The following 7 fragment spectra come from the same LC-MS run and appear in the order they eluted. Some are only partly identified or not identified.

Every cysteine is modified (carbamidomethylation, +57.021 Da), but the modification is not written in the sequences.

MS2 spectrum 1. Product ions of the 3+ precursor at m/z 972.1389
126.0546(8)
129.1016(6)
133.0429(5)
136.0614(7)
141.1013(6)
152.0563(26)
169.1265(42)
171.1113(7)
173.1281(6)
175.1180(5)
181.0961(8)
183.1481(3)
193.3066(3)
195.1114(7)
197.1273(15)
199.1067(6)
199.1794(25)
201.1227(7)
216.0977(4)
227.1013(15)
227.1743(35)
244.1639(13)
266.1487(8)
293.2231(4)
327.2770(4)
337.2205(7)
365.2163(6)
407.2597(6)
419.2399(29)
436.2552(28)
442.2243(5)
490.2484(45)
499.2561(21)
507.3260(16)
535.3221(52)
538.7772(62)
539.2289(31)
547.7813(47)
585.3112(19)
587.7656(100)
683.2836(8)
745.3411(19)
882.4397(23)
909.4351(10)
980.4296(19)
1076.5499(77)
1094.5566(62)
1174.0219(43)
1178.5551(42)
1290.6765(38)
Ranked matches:
1. VPPLQPMGPTCPTPAPVPPPEAPS[Phospho]PFR 90%
Fragment annotation:
126.0546(8) (unassigned)
129.1016(6) (unassigned)
133.0429(5) (Imm-C(cam))
136.0614(7) (unassigned)
141.1013(6) (unassigned)
152.0563(26) (unassigned)
169.1265(42) (unassigned)
171.1113(7) (internal-PT-CO)
173.1281(6) (unassigned)
175.1180(5) (y1)
181.0961(8) (internal-PT-H2O)
183.1481(3) (unassigned)
193.3066(3) (unassigned)
195.1114(7) (internal-PP)
197.1273(15) (b2)
199.1067(6) (internal-PT)
199.1794(25) (unassigned)
201.1227(7) (unassigned)
216.0977(4) (unassigned)
227.1013(15) (internal-PE)
227.1743(35) (unassigned)
244.1639(13) (unassigned)
266.1487(8) (internal-PAP)
293.2231(4) (unassigned)
327.2770(4) (unassigned)
337.2205(7) (unassigned)
365.2163(6) (internal-PAPV)
407.2597(6) (b4)
419.2399(29) (y3)
436.2552(28) (internal-PPLQ)
442.2243(5) (unassigned)
490.2484(45) (y9-H3PO4++)
499.2561(21) (unassigned)
507.3260(16) (a5)
535.3221(52) (b5)
538.7772(62) (y10-H3PO4++)
539.2289(31) (y9++)
547.7813(47) (unassigned)
585.3112(19) (y5-H3PO4)
587.7656(100) (y10++)
683.2836(8) (y5)
745.3411(19) (unassigned)
882.4397(23) (y8-H3PO4)
909.4351(10) (unassigned)
980.4296(19) (y8)
1076.5499(77) (y10-H3PO4)
1094.5566(62) (unassigned)
1174.0219(43) (unassigned)
1178.5551(42) (b11)
1290.6765(38) (unassigned)

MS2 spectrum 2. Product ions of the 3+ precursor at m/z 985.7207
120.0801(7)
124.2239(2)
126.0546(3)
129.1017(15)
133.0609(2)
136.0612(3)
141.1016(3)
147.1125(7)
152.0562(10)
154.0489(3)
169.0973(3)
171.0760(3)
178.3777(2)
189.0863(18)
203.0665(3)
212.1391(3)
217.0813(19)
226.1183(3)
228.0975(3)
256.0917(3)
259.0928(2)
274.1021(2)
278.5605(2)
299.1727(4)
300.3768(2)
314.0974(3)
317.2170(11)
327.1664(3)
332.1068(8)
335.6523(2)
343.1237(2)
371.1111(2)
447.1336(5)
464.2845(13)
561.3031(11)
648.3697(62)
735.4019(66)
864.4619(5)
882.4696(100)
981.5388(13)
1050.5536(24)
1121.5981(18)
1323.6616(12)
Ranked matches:
1. SEDDS[Phospho]AKFDSNEEDSAS[Phospho]VFSPSFGLK 50%
2. SEDDSAKFDS[Phospho]NEEDSAS[Phospho]VFSPSFGLK 35%
3. SEDDS[Phospho]AKFDSNEEDS[Phospho]ASVFSPSFGLK 5%
Localization is not certain.
Fragment annotation (first sequence):
120.0801(7) (Imm-F)
124.2239(2) (unassigned)
126.0546(3) (unassigned)
129.1017(15) (y1-H2O)
133.0609(2) (unassigned)
136.0612(3) (unassigned)
141.1016(3) (unassigned)
147.1125(7) (y1)
152.0562(10) (unassigned)
154.0489(3) (unassigned)
169.0973(3) (unassigned)
171.0760(3) (unassigned)
178.3777(2) (unassigned)
189.0863(18) (a2)
203.0665(3) (internal-DS)
212.1391(3) (unassigned)
217.0813(19) (b2)
226.1183(3) (unassigned)
228.0975(3) (unassigned)
256.0917(3) (internal-DSA-H2O)
259.0928(2) (internal-EE)
274.1021(2) (internal-DSA)
278.5605(2) (unassigned)
299.1727(4) (unassigned)
300.3768(2) (unassigned)
314.0974(3) (b3-H2O)
317.2170(11) (y3)
327.1664(3) (unassigned)
332.1068(8) (b3)
335.6523(2) (unassigned)
343.1237(2) (unassigned)
371.1111(2) (unassigned)
447.1336(5) (b4)
464.2845(13) (y4)
561.3031(11) (y11-H3PO4++)
648.3697(62) (y6)
735.4019(66) (y7)
864.4619(5) (y8-H2O)
882.4696(100) (y8)
981.5388(13) (y9)
1050.5536(24) (y10-H3PO4)
1121.5981(18) (y11-H3PO4)
1323.6616(12) (y13-H3PO4)

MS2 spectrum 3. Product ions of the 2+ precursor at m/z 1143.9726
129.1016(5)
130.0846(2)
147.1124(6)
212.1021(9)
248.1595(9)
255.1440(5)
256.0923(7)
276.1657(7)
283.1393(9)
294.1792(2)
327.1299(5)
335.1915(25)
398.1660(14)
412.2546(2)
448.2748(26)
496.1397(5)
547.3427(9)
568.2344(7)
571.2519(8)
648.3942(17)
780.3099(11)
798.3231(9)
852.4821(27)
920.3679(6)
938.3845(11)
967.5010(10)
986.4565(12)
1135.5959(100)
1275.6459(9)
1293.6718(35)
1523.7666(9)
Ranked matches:
1. AAS[Phospho]ADS[Phospho]TTEGTPADGFTVLSTK 55%
2. AAS[Phospho]ADST[Phospho]TEGTPADGFTVLSTK 35%
Localization is not certain.
Fragment annotation (first sequence):
129.1016(5) (y1-H2O)
130.0846(2) (y1-NH3)
147.1124(6) (y1)
212.1021(9) (b3-H3PO4)
248.1595(9) (y2)
255.1440(5) (unassigned)
256.0923(7) (unassigned)
276.1657(7) (unassigned)
283.1393(9) (b4-H3PO4)
294.1792(2) (unassigned)
327.1299(5) (unassigned)
335.1915(25) (y3)
398.1660(14) (b5-H3PO4)
412.2546(2) (unassigned)
448.2748(26) (y4)
496.1397(5) (b5)
547.3427(9) (y5)
568.2344(7) (unassigned)
571.2519(8) (unassigned)
648.3942(17) (y6)
780.3099(11) (unassigned)
798.3231(9) (unassigned)
852.4821(27) (y8)
920.3679(6) (unassigned)
938.3845(11) (unassigned)
967.5010(10) (y9)
986.4565(12) (unassigned)
1135.5959(100) (y11)
1275.6459(9) (y13-H2O)
1293.6718(35) (y13)
1523.7666(9) (y15)

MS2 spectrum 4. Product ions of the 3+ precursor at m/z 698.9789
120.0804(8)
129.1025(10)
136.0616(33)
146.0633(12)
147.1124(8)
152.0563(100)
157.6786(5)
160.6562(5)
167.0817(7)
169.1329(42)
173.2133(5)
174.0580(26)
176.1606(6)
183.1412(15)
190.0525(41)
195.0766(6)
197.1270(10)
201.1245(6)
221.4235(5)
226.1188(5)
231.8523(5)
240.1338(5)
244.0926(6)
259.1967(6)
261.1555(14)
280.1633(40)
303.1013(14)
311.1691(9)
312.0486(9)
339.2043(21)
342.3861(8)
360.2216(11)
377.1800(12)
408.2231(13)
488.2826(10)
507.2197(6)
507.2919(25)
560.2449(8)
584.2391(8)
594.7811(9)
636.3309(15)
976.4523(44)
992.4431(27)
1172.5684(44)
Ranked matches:
1. [Acetyl]-M[Oxidation]EVS[Phospho]PLQPVNENMQVNK 60%
2. [Acetyl]-MEVS[Phospho]PLQPVNENM[Oxidation]QVNK 40%
Localization is not certain.
Fragment annotation (first sequence):
120.0804(8) (unassigned)
129.1025(10) (y1-H2O)
136.0616(33) (unassigned)
146.0633(12) (unassigned)
147.1124(8) (y1)
152.0563(100) (unassigned)
157.6786(5) (unassigned)
160.6562(5) (unassigned)
167.0817(7) (unassigned)
169.1329(42) (unassigned)
173.2133(5) (unassigned)
174.0580(26) (unassigned)
176.1606(6) (unassigned)
183.1412(15) (unassigned)
190.0525(41) (b1)
195.0766(6) (unassigned)
197.1270(10) (unassigned)
201.1245(6) (unassigned)
221.4235(5) (unassigned)
226.1188(5) (unassigned)
231.8523(5) (unassigned)
240.1338(5) (unassigned)
244.0926(6) (unassigned)
259.1967(6) (unassigned)
261.1555(14) (y2)
280.1633(40) (unassigned)
303.1013(14) (unassigned)
311.1691(9) (internal-PVN)
312.0486(9) (unassigned)
339.2043(21) (internal-PLQ)
342.3861(8) (unassigned)
360.2216(11) (y3)
377.1800(12) (unassigned)
408.2231(13) (unassigned)
488.2826(10) (y4)
507.2197(6) (unassigned)
507.2919(25) (unassigned)
560.2449(8) (unassigned)
584.2391(8) (b5-H3PO4)
594.7811(9) (unassigned)
636.3309(15) (unassigned)
976.4523(44) (y8)
992.4431(27) (unassigned)
1172.5684(44) (y10)

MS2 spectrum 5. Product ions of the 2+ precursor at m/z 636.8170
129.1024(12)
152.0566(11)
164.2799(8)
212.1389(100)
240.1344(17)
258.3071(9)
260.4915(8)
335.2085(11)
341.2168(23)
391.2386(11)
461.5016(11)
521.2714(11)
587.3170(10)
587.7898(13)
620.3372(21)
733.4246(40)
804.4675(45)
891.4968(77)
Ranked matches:
1. TS[Phospho]LSALTQLMK 50%
2. T[Phospho]SLSALTQLMK 45%
Localization is not certain.
Fragment annotation (first sequence):
129.1024(12) (y1-H2O)
152.0566(11) (unassigned)
164.2799(8) (unassigned)
212.1389(100) (unassigned)
240.1344(17) (unassigned)
258.3071(9) (unassigned)
260.4915(8) (unassigned)
335.2085(11) (unassigned)
341.2168(23) (unassigned)
391.2386(11) (y3)
461.5016(11) (unassigned)
521.2714(11) (unassigned)
587.3170(10) (unassigned)
587.7898(13) (unassigned)
620.3372(21) (y5)
733.4246(40) (y6)
804.4675(45) (y7)
891.4968(77) (y8)

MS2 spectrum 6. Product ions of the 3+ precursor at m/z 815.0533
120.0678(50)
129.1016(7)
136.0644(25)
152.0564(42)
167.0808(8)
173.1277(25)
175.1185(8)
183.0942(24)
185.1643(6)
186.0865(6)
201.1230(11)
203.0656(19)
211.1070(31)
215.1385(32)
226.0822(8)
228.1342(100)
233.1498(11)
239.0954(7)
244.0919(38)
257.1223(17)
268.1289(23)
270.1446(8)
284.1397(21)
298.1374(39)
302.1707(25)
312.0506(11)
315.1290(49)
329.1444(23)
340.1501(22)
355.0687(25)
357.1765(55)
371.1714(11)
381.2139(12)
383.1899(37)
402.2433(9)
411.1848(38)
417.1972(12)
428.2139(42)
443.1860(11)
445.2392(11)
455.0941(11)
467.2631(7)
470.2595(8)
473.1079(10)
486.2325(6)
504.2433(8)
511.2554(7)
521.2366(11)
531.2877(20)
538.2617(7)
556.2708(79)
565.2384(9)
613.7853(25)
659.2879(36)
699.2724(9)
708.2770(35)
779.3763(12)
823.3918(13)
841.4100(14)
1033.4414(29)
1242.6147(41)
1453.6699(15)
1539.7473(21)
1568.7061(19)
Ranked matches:
1. LNEAQPSTIATS[Phospho]MRDSLIDSLT 30%
2. LNEAQPSTIATSMRDS[Phospho]LIDSLT 25%
3. LNEAQPSTIAT[Phospho]SMRDSLIDSLT 15%
4. LNEAQPSTIATSMRDSLIDS[Phospho]LT 15%
5. none of these 15%
Localization is not certain.
Fragment annotation (first sequence):
120.0678(50) (y1)
129.1016(7) (unassigned)
136.0644(25) (unassigned)
152.0564(42) (unassigned)
167.0808(8) (unassigned)
173.1277(25) (internal-SL-CO)
175.1185(8) (unassigned)
183.0942(24) (unassigned)
185.1643(6) (unassigned)
186.0865(6) (unassigned)
201.1230(11) (internal-SL)
203.0656(19) (internal-DS)
211.1070(31) (b2-NH3)
215.1385(32) (y2-H2O)
226.0822(8) (internal-NE-H2O)
228.1342(100) (b2)
233.1498(11) (y2)
239.0954(7) (unassigned)
244.0919(38) (internal-NE)
257.1223(17) (unassigned)
268.1289(23) (unassigned)
270.1446(8) (unassigned)
284.1397(21) (unassigned)
298.1374(39) (unassigned)
302.1707(25) (y3-H2O)
312.0506(11) (unassigned)
315.1290(49) (internal-NEA)
329.1444(23) (internal-EAQ)
340.1501(22) (b3-NH3)
355.0687(25) (unassigned)
357.1765(55) (b3)
371.1714(11) (unassigned)
381.2139(12) (unassigned)
383.1899(37) (unassigned)
402.2433(9) (unassigned)
411.1848(38) (b4-NH3)
417.1972(12) (y4-H2O)
428.2139(42) (b4)
443.1860(11) (internal-NEAQ)
445.2392(11) (unassigned)
455.0941(11) (unassigned)
467.2631(7) (unassigned)
470.2595(8) (internal-PSTIA)
473.1079(10) (unassigned)
486.2325(6) (unassigned)
504.2433(8) (unassigned)
511.2554(7) (unassigned)
521.2366(11) (unassigned)
531.2877(20) (unassigned)
538.2617(7) (b5-H2O)
556.2708(79) (b5)
565.2384(9) (unassigned)
613.7853(25) (unassigned)
659.2879(36) (y11++)
699.2724(9) (unassigned)
708.2770(35) (unassigned)
779.3763(12) (unassigned)
823.3918(13) (b8-H2O)
841.4100(14) (b8)
1033.4414(29) (unassigned)
1242.6147(41) (unassigned)
1453.6699(15) (unassigned)
1539.7473(21) (unassigned)
1568.7061(19) (unassigned)

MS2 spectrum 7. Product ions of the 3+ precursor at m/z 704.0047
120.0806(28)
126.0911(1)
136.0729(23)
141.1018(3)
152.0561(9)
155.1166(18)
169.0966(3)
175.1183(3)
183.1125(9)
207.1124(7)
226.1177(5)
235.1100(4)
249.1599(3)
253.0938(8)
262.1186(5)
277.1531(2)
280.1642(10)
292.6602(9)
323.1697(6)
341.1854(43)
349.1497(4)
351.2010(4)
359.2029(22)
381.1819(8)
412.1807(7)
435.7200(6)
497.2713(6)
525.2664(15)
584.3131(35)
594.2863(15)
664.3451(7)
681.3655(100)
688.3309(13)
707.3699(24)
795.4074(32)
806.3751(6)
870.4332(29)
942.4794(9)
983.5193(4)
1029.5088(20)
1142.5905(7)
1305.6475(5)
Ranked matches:
1. S[Phospho]LPAGDALYLSFNPPQPSR 99%
Fragment annotation:
120.0806(28) (Imm-F)
126.0911(1) (unassigned)
136.0729(23) (Imm-Y)
141.1018(3) (internal-PA-CO)
152.0561(9) (unassigned)
155.1166(18) (unassigned)
169.0966(3) (internal-PA)
175.1183(3) (y1)
183.1125(9) (b2-H3PO4)
207.1124(7) (unassigned)
226.1177(5) (internal-PQ)
235.1100(4) (unassigned)
249.1599(3) (internal-LY-CO)
253.0938(8) (a2)
262.1186(5) (internal-FN)
277.1531(2) (internal-LY)
280.1642(10) (b3-H3PO4)
292.6602(9) (y5++)
323.1697(6) (internal-PPQ)
341.1854(43) (y6++)
349.1497(4) (internal-SFN)
351.2010(4) (b4-H3PO4)
359.2029(22) (y3)
381.1819(8) (unassigned)
412.1807(7) (internal-PAGDA)
435.7200(6) (unassigned)
497.2713(6) (unassigned)
525.2664(15) (internal-PAGDAL)
584.3131(35) (y5)
594.2863(15) (b7-H3PO4)
664.3451(7) (y6-NH3)
681.3655(100) (y6)
688.3309(13) (unassigned)
707.3699(24) (b8-H3PO4)
795.4074(32) (y7)
806.3751(6) (unassigned)
870.4332(29) (b9-H3PO4)
942.4794(9) (y8)
983.5193(4) (b10-H3PO4)
1029.5088(20) (y9)
1142.5905(7) (y10)
1305.6475(5) (y11)

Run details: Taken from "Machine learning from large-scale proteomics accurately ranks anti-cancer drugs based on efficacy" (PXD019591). The specimen is from Homo sapiens. Conditions of this sample: material: cancer cell line. The proteins had been digested by trypsin. MS/MS acquired on Q Exactive Plus.